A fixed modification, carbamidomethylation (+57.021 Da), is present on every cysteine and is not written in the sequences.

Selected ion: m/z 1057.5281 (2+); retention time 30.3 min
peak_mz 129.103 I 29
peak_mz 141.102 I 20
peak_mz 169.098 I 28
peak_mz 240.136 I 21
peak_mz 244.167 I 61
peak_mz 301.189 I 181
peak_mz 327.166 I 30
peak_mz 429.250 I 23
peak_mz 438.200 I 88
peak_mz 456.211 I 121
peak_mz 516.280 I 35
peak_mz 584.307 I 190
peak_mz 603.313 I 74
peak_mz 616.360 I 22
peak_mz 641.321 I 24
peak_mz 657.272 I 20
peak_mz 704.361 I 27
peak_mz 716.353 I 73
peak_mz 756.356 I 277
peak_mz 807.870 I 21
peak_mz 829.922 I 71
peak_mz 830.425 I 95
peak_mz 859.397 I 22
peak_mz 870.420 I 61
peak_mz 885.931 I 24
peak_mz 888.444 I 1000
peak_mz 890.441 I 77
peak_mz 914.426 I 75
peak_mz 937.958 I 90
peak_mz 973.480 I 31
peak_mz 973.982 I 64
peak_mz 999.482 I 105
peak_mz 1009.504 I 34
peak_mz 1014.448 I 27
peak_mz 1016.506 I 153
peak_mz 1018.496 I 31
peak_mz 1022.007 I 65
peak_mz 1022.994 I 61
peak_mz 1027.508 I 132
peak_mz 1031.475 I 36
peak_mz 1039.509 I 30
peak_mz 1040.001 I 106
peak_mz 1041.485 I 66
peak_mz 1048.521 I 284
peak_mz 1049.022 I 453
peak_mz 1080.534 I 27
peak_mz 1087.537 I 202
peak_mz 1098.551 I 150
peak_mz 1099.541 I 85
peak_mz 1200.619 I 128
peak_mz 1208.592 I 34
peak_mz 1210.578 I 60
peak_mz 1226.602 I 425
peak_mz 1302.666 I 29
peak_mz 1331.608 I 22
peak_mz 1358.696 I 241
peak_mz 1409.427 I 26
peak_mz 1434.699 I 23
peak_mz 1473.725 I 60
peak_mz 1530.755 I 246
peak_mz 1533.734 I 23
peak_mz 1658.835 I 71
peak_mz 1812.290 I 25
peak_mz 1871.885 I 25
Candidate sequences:
#1 APASEKGDGTLAQPSTSSQGPK (secure)
Elemental formula: C87H144N26O35 | Calculated monoisotopic mass: 2113.0287 Da | Error: +6.1 ppm | Matched intensity: 85% | Backbone bonds with an ion: 18 of 21 | Source protein: Myosin light chain kinase 2, skeletal/cardiac muscle (MYLK2, Q9H1R3) | Taxon: Homo sapiens
Fragment ions: 129.10 y1-H2O; 141.10 a2; 169.10 b2; 240.14 b3; 244.17 y2; 301.19 y3; 327.17 b4; 429.25 y4; 438.20 b5-H2O; 456.21 b5; 516.28 y5; 584.31 b6; 603.31 y6; 641.32 b7; 704.36 y7; 756.36 b8; 829.92 y17^2+; 830.43 y17^2+ iso1; 885.93 y18-NH3^2+; 888.44 y9; 914.43 b10; 937.96 y19^2+; 973.48 y20^2+; 973.98 y20^2+ iso1; 999.48 y10-NH3; 1009.50 b11-H2O; 1016.51 y10; 1022.01 y21^2+; 1027.51 b11; 1048.52 p-H2O^2+; 1049.02 p-NH3^2+; 1080.53 b12-H2O; 1087.54 y11; 1098.55 b12; 1200.62 y12; 1208.59 b13-H2O; 1226.60 b13; 1358.70 y14; 1473.73 y15; 1530.76 y16; 1658.84 y17

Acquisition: Organism: Homo sapiens. The protease here was trypsin. MS2 fragmentation method: HCD.